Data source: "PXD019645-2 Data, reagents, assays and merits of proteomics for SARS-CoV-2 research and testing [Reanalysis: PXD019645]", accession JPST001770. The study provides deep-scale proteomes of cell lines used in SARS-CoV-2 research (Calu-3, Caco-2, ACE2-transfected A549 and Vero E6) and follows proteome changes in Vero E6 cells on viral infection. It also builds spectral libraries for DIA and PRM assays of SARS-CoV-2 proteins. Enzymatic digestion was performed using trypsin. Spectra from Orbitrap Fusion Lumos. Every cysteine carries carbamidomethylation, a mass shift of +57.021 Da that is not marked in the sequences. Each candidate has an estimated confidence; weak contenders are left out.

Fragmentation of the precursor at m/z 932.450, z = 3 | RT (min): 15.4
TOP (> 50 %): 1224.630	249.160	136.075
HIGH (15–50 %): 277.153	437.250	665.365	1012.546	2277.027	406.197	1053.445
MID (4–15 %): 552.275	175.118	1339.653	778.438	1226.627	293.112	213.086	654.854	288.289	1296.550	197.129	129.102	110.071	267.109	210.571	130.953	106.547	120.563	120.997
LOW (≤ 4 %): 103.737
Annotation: 175.118 y1+, 437.250 y3+, 552.275 y4+, 665.365 y5+, 778.438 y6+, 1012.546 y8+, 1224.630 y10+, 1339.653 y11+, 2277.027 y20+, 277.153 b2+, 406.197 b3+, 249.160 a2+, 213.086 internal-DP, 267.109 internal-EH, 293.112 internal-YE, 110.071 Imm-H, 136.075 Imm-Y
Candidate peptides:
#1 LYEIGGNIGEHCLDPDAYILDVYR	fairly high
PTMs: only the fixed ones
Elemental formula: C125H187N31O40S
Share of listed intensity explained: 83%
Bond coverage: 11 of 23
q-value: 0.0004
Stretches of unproven order: L1-Y2, G5-L13, P15-D16, A17-Y18, V22-Y23